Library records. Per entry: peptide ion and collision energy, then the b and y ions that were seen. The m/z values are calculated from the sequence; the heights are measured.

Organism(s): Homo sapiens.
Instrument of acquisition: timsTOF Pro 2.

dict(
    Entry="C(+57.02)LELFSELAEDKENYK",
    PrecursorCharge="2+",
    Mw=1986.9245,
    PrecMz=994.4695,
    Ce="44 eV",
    peaks=[(274.12, 0.42, "b2"), (310.18, 0.62, "y2"), (403.16, 0.47, "b3"), (424.22, 0.72, "y3"), (516.25, 0.79, "b4"), (553.26, 0.84, "y4"), (663.32, 0.86, "b5"), (681.36, 0.55, "y5"), (750.35, 0.43, "b6"), (796.38, 0.93, "y6"), (879.39, 0.29, "b7"), (925.43, 1.00, "y7"), (992.48, 0.55, "b8"), (996.46, 0.73, "y8"), (1063.51, 0.49, "b9"), (1109.55, 0.75, "y9"), (1192.56, 0.50, "b10"), (1238.59, 0.49, "y10"), (1307.58, 0.30, "b11"), (1325.62, 0.45, "y11"), (1472.69, 0.27, "y12"), (1564.72, 0.61, "b13"), (1585.77, 0.33, "y13"), (1678.76, 0.19, "b14")]
)

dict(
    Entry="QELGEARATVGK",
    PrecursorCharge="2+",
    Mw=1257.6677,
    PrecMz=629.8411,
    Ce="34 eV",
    peaks=[(204.13, 0.36, "y2"), (258.11, 0.14, "b2"), (303.20, 0.35, "y3"), (371.19, 0.34, "b3"), (404.25, 0.30, "y4"), (428.21, 0.16, "b4"), (475.29, 0.20, "y5"), (557.26, 0.75, "b5"), (631.39, 0.38, "y6"), (702.43, 0.47, "y7"), (784.39, 0.22, "b7"), (831.47, 0.24, "y8"), (855.43, 0.23, "b8"), (888.49, 0.65, "y9"), (956.48, 0.33, "b9"), (1001.57, 1.00, "y10"), (1055.55, 0.53, "b10"), (1112.57, 0.15, "b11"), (1130.62, 0.41, "y11")]
)

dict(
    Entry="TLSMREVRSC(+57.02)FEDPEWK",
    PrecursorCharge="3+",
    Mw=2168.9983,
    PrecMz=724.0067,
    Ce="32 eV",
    peaks=[(333.19, 0.16, "y2"), (559.29, 0.24, "y4"), (674.31, 0.12, "y5"), (718.36, 0.18, "b6"), (726.83, 0.28, "y11²⁺"), (748.85, 0.30, "b12²⁺"), (806.37, 1.00, "b13²⁺"), (854.89, 0.26, "b14²⁺"), (919.41, 0.29, "b15²⁺"), (1012.45, 0.06, "b16²⁺")]
)

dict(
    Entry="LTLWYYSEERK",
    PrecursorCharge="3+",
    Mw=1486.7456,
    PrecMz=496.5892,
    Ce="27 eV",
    peaks=[(215.14, 0.31, "b2"), (303.21, 0.27, "y2"), (324.67, 0.30, "y5²⁺"), (328.22, 0.11, "b3"), (406.20, 0.38, "y6²⁺"), (432.26, 0.21, "y3"), (487.73, 0.36, "y7²⁺"), (514.30, 0.23, "b4"), (561.30, 0.22, "y4"), (580.77, 0.37, "y8²⁺"), (637.31, 0.25, "y9²⁺"), (648.33, 1.00, "y5"), (687.84, 0.48, "y10²⁺"), (811.39, 0.51, "y6"), (974.46, 0.59, "y7"), (1160.54, 0.14, "y8")]
)

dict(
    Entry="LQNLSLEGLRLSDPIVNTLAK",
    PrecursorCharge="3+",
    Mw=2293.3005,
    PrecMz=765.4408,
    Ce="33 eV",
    peaks=[(242.15, 0.61, "b2"), (331.23, 0.57, "y3"), (356.19, 1.00, "b3"), (428.27, 0.46, "y8²⁺"), (469.28, 0.67, "b4"), (485.78, 0.28, "y9²⁺"), (546.32, 0.44, "y5"), (556.31, 0.41, "b5"), (562.82, 0.45, "b10²⁺"), (645.39, 0.41, "y6"), (663.89, 0.37, "y12²⁺"), (669.39, 0.20, "b6"), (720.40, 0.13, "b13²⁺"), (720.43, 0.29, "y13²⁺"), (748.94, 0.56, "y14²⁺"), (768.92, 0.31, "b14²⁺"), (798.44, 0.28, "b7"), (813.46, 0.51, "y15²⁺"), (855.53, 0.25, "y8"), (870.01, 0.47, "y16²⁺"), (875.00, 0.35, "b16²⁺"), (913.52, 0.87, "y17²⁺"), (970.06, 0.53, "y18²⁺"), (970.56, 0.54, "y9"), (982.54, 0.16, "b18²⁺"), (1027.09, 0.94, "y19²⁺"), (1039.09, 0.45, "b19²⁺"), (1057.59, 0.30, "y10"), (1091.12, 0.45, "y20²⁺"), (1324.76, 0.20, "b12"), (1439.79, 0.09, "b13")]
)

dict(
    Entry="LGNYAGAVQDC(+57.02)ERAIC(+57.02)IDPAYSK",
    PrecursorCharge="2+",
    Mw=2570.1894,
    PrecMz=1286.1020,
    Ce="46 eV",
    peaks=[(448.22, 1.00, "b4"), (565.30, 0.79, "y5"), (647.31, 0.60, "b7"), (989.47, 0.19, "b10"), (1293.66, 0.42, "y11")]
)

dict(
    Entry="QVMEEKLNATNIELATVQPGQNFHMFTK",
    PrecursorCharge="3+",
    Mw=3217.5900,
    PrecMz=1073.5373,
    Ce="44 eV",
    peaks=[(603.79, 0.57, "y10²⁺"), (617.26, 0.72, "b5"), (629.81, 1.00, "b11²⁺"), (667.82, 0.88, "y11²⁺"), (803.40, 0.35, "y14²⁺"), (807.41, 0.58, "b14²⁺"), (893.46, 0.74, "b16²⁺"), (1007.02, 0.66, "b18²⁺"), (1124.06, 0.45, "y20²⁺"), (1205.11, 0.85, "b22²⁺"), (1206.57, 0.47, "y10"), (1237.63, 0.37, "y22²⁺"), (1278.64, 0.60, "b23²⁺"), (1334.63, 0.32, "y11"), (1496.24, 0.68, "y26²⁺"), (1536.75, 0.22, "b27²⁺")]
)

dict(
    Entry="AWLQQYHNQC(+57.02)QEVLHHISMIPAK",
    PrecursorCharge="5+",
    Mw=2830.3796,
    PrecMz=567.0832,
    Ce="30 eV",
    peaks=[(258.12, 0.35, "b2"), (315.20, 0.53, "y3"), (371.21, 0.58, "b3"), (428.29, 0.50, "y4"), (448.75, 0.63, "y8²⁺"), (517.28, 1.00, "y9²⁺"), (559.33, 0.52, "y5"), (573.83, 0.58, "y10²⁺"), (585.28, 0.39, "b9²⁺"), (623.36, 0.36, "y11²⁺"), (646.36, 0.54, "y6"), (665.29, 0.50, "b10²⁺"), (687.88, 0.55, "y12²⁺"), (751.91, 0.26, "y13²⁺"), (759.44, 0.42, "y7"), (831.93, 0.62, "y14²⁺"), (896.50, 0.25, "y8"), (899.92, 0.46, "b14²⁺"), (952.98, 0.27, "y16²⁺"), (1033.56, 0.11, "y9"), (1041.49, 0.26, "b8"), (1169.55, 0.31, "b9"), (1374.76, 0.23, "y12")]
)

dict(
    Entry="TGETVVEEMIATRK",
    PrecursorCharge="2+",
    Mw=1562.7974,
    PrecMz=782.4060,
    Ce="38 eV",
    peaks=[(288.12, 0.25, "b3"), (303.21, 0.71, "y2"), (475.30, 1.00, "y4"), (488.24, 0.14, "b5"), (587.30, 0.67, "b6"), (588.38, 0.57, "y5"), (716.35, 0.59, "b7"), (719.42, 0.20, "y6"), (845.39, 0.41, "b8"), (848.47, 0.64, "y7"), (976.43, 0.56, "b9"), (977.51, 0.88, "y8"), (1076.58, 0.55, "y9"), (1089.51, 0.34, "b10"), (1175.65, 0.58, "y10"), (1276.69, 0.37, "y11")]
)

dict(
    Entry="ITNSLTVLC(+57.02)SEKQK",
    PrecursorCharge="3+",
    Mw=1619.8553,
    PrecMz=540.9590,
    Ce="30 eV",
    peaks=[(275.17, 0.37, "y2"), (329.18, 1.00, "b3"), (403.27, 0.23, "y3"), (416.21, 0.49, "b4"), (496.27, 0.54, "y8²⁺"), (532.31, 0.05, "y4"), (546.79, 0.57, "y9²⁺"), (603.33, 0.67, "y10²⁺"), (619.34, 0.37, "y5"), (646.85, 0.42, "y11²⁺"), (703.87, 0.80, "y12²⁺"), (737.88, 0.28, "b13²⁺"), (754.39, 0.81, "y13²⁺"), (779.37, 0.77, "y6"), (892.46, 0.54, "y7"), (991.52, 0.57, "y8"), (1002.53, 0.48, "b9"), (1089.56, 0.12, "b10"), (1092.57, 0.91, "y9"), (1205.66, 0.25, "y10"), (1292.69, 0.34, "y11")]
)

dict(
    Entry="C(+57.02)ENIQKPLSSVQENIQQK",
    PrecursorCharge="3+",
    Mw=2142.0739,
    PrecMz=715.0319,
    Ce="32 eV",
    peaks=[(290.08, 0.55, "b2"), (387.18, 0.68, "b6²⁺"), (403.23, 0.32, "y3"), (404.12, 1.00, "b3"), (435.71, 0.56, "b7²⁺"), (444.23, 0.76, "y7²⁺"), (492.25, 0.53, "b8²⁺"), (516.31, 0.62, "y4"), (517.21, 0.46, "b4"), (535.77, 0.50, "b9²⁺"), (537.28, 0.68, "y9²⁺"), (579.28, 0.80, "b10²⁺"), (628.82, 0.47, "b11²⁺"), (630.36, 0.60, "y5"), (637.34, 0.53, "y11²⁺"), (645.27, 0.55, "b5"), (685.87, 0.57, "y12²⁺"), (692.85, 0.53, "b12²⁺"), (749.91, 0.50, "y13²⁺"), (759.40, 0.11, "y6"), (773.36, 0.28, "b6"), (813.94, 0.34, "y14²⁺"), (887.46, 0.95, "y7"), (927.51, 0.58, "y16²⁺"), (983.50, 0.26, "b8"), (986.53, 0.33, "y8"), (998.99, 0.44, "b17²⁺"), (1070.53, 0.11, "b9"), (1073.56, 0.30, "y9"), (1157.56, 0.05, "b10"), (1160.59, 0.43, "y10"), (1256.63, 0.42, "b11"), (1273.67, 0.48, "y11"), (1370.73, 0.30, "y12")]
)

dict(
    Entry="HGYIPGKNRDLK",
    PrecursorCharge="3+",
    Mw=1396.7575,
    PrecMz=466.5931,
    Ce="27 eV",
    peaks=[(260.20, 0.44, "y2"), (358.15, 0.36, "b3"), (464.27, 0.72, "y8²⁺"), (471.24, 0.51, "b4"), (569.79, 0.50, "b10²⁺"), (625.31, 0.45, "b6"), (626.33, 0.29, "b11²⁺"), (630.86, 0.57, "y11²⁺"), (645.37, 1.00, "y5"), (773.46, 0.52, "y6"), (830.48, 0.33, "y7"), (927.54, 0.25, "y8"), (1040.62, 0.29, "y9")]
)

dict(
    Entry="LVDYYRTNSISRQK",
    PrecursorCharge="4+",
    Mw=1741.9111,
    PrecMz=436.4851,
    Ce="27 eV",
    peaks=[(467.26, 0.88, "y8²⁺"), (518.30, 0.84, "y4"), (545.31, 0.70, "y9²⁺"), (626.84, 0.89, "y10²⁺"), (631.39, 0.84, "y5"), (708.37, 0.91, "y11²⁺"), (765.89, 1.00, "y12²⁺"), (933.51, 0.67, "y8")]
)

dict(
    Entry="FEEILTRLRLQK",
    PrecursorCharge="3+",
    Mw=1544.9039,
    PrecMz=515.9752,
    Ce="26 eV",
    peaks=[(277.12, 0.23, "b2"), (406.16, 0.26, "b3"), (514.34, 0.31, "y8²⁺"), (519.24, 0.21, "b4"), (570.88, 0.48, "y9²⁺"), (635.40, 1.00, "y10²⁺"), (636.38, 0.23, "b10²⁺"), (699.92, 0.99, "y11²⁺"), (700.41, 0.09, "b11²⁺")]
)